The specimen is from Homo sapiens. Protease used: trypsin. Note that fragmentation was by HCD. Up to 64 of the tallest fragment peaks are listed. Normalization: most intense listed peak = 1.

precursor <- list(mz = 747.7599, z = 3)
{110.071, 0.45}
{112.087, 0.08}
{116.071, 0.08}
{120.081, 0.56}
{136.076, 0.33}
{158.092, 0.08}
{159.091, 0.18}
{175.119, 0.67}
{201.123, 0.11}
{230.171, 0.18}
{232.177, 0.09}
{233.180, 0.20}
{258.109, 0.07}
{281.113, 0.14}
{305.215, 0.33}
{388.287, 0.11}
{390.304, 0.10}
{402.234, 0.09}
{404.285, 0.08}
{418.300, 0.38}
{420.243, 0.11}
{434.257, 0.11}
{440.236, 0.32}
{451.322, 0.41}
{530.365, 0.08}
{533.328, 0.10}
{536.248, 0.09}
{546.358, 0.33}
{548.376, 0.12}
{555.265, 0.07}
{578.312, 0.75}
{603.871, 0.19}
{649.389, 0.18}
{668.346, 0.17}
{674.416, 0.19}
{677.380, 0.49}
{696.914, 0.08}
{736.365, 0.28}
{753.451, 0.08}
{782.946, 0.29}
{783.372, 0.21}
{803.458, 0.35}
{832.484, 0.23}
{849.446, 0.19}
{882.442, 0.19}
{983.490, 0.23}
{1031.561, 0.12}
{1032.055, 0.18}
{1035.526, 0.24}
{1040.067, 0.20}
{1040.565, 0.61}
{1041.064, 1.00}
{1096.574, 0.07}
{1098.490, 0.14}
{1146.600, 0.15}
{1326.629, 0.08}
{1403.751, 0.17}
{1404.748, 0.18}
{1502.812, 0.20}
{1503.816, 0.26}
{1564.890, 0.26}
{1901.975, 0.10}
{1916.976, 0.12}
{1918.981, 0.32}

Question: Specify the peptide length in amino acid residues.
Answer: The peptide has 14 residues.

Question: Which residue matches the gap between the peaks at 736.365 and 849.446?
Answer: Observed difference: 113.081. Matching residue: leucine or isoleucine (L/I). Residue mass: 113.084.

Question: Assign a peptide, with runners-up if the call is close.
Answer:
#1 [TMTpro]-GTDVPK[TMTpro]WISIMTER, 99%

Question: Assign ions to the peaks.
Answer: 175.119 [y1], 536.248 [y4], 736.365 [y6], 849.446 [y7], 1035.526 [y8], 1564.890 [y10], 782.946 [y10++], 832.484 [y11++], 578.312 [b3], 677.380 [b4], 603.871 [b6++], 696.914 [b7++], 753.451 [b8++], 158.092 [y1-NH3], 112.087 [immonium R-NH3], 159.091 [immonium W], 305.215 [tag ion]

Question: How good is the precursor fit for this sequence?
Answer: The calculated m/z comes out at 747.7567, for an error of +4.2 ppm.

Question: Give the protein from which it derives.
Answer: Annexin A2 (ANXA2, P07355), residues 207 to 220; number of other genes with the same peptide: 1.